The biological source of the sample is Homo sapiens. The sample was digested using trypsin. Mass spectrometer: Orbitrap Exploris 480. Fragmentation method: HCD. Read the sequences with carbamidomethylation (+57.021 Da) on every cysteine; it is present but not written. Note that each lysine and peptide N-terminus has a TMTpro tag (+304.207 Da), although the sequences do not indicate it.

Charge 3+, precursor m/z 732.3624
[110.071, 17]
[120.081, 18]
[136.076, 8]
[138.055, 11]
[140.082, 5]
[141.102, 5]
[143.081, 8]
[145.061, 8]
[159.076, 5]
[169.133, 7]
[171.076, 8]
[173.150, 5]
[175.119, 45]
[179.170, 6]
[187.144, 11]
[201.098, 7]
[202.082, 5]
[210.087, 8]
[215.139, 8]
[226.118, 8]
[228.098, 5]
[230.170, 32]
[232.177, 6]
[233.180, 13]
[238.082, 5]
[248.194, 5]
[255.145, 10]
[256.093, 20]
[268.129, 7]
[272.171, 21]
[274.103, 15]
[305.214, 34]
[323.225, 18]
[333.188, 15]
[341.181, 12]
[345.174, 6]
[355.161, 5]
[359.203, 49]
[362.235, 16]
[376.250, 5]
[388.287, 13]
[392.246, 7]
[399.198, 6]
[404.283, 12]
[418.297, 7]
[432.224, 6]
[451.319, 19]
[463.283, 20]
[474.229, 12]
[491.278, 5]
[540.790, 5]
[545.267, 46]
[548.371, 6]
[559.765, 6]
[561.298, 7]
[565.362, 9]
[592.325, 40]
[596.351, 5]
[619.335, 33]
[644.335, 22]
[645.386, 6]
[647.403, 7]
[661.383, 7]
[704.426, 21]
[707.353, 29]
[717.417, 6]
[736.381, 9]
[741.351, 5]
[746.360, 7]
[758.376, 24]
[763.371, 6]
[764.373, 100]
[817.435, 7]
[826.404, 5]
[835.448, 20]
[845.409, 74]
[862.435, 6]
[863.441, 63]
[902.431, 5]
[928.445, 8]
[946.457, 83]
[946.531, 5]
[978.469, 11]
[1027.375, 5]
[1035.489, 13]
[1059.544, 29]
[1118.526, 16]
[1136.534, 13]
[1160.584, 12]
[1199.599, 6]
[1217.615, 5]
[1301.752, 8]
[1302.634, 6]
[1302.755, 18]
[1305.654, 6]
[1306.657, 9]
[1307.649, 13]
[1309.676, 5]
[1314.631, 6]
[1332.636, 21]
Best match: GTEN(+0.98)GVN(+0.98)GTLTSNVADSPR
Assignment confidence: 0.99
Could also be: nothing close
Modifications: deamidation on N4 and deamidation on N7
Formula: C83[13C]7H148N24[15N]2O37
Precursor error: -0.9 ppm
Bonds covered: 18 of 18
Observed mass: 2194.065 Da
Stretches of unproven order: none
Ions assigned: {"764.373": "b5", "946.457": "y9", "845.409": "y8", "863.441": "b6", "359.203": "y3", "545.267": "y5", "175.119": "y1", "592.325": "b3", "305.214": "tag ion", "1059.544": "y10", "707.353": "b4", "758.376": "y7", "644.335": "y6", "272.171": "y2", "1332.636": "y13", "835.448": "a6", "463.283": "b2", "256.093": "internal N(+0.98)GT-H2O", "362.235": "b1", "1118.526": "b9-H2O", "274.103": "internal N(+0.98)GT", "1035.489": "b8", "1136.534": "b9", "474.229": "y4", "1160.584": "y11", "187.144": "internal TL-CO", "978.469": "b7", "255.145": "y2-NH3", "736.381": "a5", "215.139": "internal TL", "928.445": "y9-H2O", "746.360": "b5-H2O", "1314.631": "y13-H2O", "1199.599": "y12-H2O", "1217.615": "y12", "159.076": "internal GT", "202.082": "internal SN", "741.351": "y7-NH3"}